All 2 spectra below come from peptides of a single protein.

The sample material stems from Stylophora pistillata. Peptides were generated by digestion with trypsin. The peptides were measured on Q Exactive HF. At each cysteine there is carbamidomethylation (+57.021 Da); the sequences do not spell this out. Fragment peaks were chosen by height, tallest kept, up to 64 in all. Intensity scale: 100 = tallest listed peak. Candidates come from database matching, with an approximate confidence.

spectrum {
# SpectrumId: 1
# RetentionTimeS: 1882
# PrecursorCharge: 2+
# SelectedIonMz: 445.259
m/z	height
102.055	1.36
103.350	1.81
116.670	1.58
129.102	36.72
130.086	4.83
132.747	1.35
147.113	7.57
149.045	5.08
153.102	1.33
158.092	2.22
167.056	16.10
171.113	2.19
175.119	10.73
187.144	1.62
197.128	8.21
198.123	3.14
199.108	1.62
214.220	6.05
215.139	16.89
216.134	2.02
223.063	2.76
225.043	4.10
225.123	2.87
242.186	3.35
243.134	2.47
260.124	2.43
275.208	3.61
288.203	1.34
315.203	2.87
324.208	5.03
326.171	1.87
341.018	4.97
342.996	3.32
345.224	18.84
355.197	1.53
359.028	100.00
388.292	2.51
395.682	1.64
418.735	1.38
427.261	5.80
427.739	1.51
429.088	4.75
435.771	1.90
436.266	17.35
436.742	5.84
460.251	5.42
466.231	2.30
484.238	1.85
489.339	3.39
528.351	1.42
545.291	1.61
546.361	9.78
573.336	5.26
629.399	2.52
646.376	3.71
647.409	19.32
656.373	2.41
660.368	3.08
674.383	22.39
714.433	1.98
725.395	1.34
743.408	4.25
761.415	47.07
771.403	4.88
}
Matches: {"KSTLDGIR": "99%"}
Interpreted peaks:
- 761.415: y(7)
- 674.383: y(6)
- 345.224: y(3)
- 175.119: y(1)
- 436.742: p-NH3++
- 460.251: y(4)
- 573.336: y(5)
- 743.408: y(7)-H2O
- 198.123: b(2)-H2O
- 656.373: y(6)-H2O
- 158.092: y(1)-NH3
- 216.134: b(2)
- 199.108: b(2)-NH3
- 545.291: b(5)
- 288.203: y(2)

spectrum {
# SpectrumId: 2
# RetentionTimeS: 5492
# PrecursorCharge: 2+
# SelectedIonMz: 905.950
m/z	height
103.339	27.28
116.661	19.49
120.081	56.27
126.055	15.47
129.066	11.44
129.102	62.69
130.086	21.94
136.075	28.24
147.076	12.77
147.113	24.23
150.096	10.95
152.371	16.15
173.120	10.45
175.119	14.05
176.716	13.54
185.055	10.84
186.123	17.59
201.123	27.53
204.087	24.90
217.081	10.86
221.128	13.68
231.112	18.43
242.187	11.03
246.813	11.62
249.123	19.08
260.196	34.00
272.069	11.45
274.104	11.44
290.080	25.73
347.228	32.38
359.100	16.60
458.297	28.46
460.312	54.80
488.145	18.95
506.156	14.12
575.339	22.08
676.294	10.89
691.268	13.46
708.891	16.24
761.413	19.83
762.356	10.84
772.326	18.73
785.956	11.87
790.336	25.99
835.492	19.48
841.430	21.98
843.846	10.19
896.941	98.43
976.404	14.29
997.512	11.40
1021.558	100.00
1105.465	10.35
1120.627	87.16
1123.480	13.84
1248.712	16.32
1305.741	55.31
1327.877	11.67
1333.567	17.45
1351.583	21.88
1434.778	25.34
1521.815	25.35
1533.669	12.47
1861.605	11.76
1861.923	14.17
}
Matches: {"ECSEGKVGEFLDLSLK": "99%"}
Interpreted peaks:
- 1021.558: y(9)
- 896.941: p-H2O++
- 1120.627: y(10)
- 129.102: y(1)-H2O
- 120.081: F immonium
- 1305.741: y(12)
- 460.312: y(4)
- 260.196: y(2)
- 347.228: y(3)
- 201.123: int. LS
- 790.336: b(7)
- 290.080: b(2)
- 1521.815: y(14)
- 1434.778: y(13)
- 147.113: y(1)
- 575.339: y(5)
- 841.430: y(15)++
- 130.086: y(1)-NH3
- 1351.583: b(12)
- 761.413: y(14)++
- 835.492: y(7)
- 488.145: b(4)-H2O
- 772.326: b(7)-H2O
- 186.123: int. GK
- 1333.567: b(12)-H2O
- 359.100: b(3)-H2O
- 1248.712: y(11)
- 708.891: y(13)-H2O++
- 976.404: b(9)
- 506.156: b(4)
- 1123.480: b(10)
- 691.268: b(6)
- 272.069: b(2)-H2O
- 274.104: int. SEG
- 242.187: y(2)-H2O
- 676.294: b(12)++
- 217.081: int. SE
- 1105.465: b(10)-H2O

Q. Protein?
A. Uncharacterized protein (AWC38_SpisGene3547, A0A2B4SRX6).

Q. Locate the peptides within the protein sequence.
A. KSTLDGIR (181-188), ECSEGKVGEFLDLSLK (252-267).

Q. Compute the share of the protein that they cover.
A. Covered: 24 of 407 residues = 6%.